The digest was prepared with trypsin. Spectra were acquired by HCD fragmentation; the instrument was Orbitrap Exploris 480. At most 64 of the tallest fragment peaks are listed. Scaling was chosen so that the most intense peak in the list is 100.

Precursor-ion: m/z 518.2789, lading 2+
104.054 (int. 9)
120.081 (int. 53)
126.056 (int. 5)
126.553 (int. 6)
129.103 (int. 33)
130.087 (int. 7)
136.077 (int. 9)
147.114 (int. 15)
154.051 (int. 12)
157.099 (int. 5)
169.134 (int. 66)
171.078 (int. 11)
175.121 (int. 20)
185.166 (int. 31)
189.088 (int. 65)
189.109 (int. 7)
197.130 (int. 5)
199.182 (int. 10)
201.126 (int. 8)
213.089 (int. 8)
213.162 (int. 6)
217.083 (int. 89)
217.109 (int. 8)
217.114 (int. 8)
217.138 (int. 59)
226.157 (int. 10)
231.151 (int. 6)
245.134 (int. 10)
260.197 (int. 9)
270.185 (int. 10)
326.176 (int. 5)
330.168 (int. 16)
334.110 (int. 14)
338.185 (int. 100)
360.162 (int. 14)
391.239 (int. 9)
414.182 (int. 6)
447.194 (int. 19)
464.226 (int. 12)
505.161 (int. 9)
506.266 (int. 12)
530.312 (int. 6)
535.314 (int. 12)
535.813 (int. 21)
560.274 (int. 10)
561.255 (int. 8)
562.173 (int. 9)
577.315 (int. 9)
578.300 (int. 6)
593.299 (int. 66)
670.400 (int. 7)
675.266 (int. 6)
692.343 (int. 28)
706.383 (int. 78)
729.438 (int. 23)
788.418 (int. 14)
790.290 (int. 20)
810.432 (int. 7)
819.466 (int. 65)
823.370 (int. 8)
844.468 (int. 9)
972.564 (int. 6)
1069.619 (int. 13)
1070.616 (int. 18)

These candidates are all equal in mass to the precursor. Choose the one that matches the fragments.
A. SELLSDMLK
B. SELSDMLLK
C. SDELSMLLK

Answer: A
Series b and y, matched ions: 9 for A, 6 for B and 2 for C.

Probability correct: 99%
Peaks accounted for: 104.05: imm(M), 129.10: y1-H2O+, 130.09: y1-NH3+, 147.11: y1+, 189.09: a2+, 217.08: b2+, 260.20: y2+, 330.17: b3+, 334.11: int SDM, 360.16: int DML, 391.24: y3+, 447.19: int LSDM, 506.27: y4+, 593.30: y5+, 706.38: y6+, 819.47: y7+
Probable second peptide in the scan: VLGVIPKDPLMGAIK [z=3] - 213.16: b2+, 270.19: b3+, 729.44: y7+, 844.47: y8+, 972.56: y9+, 1069.62: y10+